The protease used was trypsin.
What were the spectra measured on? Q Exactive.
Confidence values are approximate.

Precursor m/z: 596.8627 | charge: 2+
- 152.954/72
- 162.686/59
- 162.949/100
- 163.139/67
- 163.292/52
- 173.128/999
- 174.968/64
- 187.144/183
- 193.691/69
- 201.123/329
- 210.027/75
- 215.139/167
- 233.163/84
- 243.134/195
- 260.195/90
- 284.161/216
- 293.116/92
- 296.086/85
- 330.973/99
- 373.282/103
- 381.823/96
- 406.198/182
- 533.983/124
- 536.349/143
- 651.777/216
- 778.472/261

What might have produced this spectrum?
SLTLLEYLLK
Chance of being right: 0.99

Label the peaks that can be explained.
260.195 (y2), 373.282 (y3), 536.349 (y4), 778.472 (y6), 201.123 (b2), 284.161 (b3-18), 173.128 (a2), 187.144 (int(LT-28)), 215.139 (int(LT)), 243.134 (int(LE)), 293.116 (int(EY)), 406.198 (int(LEY))

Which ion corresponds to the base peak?
The identity of the m/z 173.128 peak is a2: the first 2 residues (SL), charge 1+, minus CO.

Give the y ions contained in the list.
y2, y3, y4 and y6.